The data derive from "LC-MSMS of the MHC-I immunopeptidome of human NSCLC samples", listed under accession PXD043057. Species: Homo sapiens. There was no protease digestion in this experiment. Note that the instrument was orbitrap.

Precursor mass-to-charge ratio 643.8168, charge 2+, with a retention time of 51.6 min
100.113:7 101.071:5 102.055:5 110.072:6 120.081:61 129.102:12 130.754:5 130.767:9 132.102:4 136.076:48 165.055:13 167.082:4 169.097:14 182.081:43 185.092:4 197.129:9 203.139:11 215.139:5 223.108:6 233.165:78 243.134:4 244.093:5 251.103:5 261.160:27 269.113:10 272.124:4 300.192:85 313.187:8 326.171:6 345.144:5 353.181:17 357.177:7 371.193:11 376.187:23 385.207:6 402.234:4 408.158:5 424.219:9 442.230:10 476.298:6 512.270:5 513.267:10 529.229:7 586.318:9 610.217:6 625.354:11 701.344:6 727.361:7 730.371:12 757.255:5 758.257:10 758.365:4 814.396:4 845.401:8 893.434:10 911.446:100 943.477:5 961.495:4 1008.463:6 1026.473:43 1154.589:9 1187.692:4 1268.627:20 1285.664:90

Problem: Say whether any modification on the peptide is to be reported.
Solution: No, none to report.

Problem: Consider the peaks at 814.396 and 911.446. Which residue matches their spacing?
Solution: Taking the difference yields 97.050, in agreement with proline (P), residue mass 97.053.

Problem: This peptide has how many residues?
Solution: The peptide is 12 residues long.

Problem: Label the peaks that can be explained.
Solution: y1 (182.081) | y2 (269.113) | y7 (727.361) | y8 (814.396) | y9 (911.446) | y10 (1026.473) | b2 (261.160) | b3 (376.187) | b9 (961.495) | y2-H2O (251.103) | y9-H2O (893.434) | y10-H2O (1008.463) | b7-NH3 (758.365) | b8-NH3 (845.401) | a2 (233.165) | int(PS-H2O) (167.082) | int(PS) (185.092) | int(PSK) (313.187) | int(LDP) (326.171) | int(KSSV) (402.234) | int(PSKSSV) (586.318) | imm. F (120.081) | imm. Y (136.076)

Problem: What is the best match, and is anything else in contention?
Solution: FLDPSKSSVGSY - 99%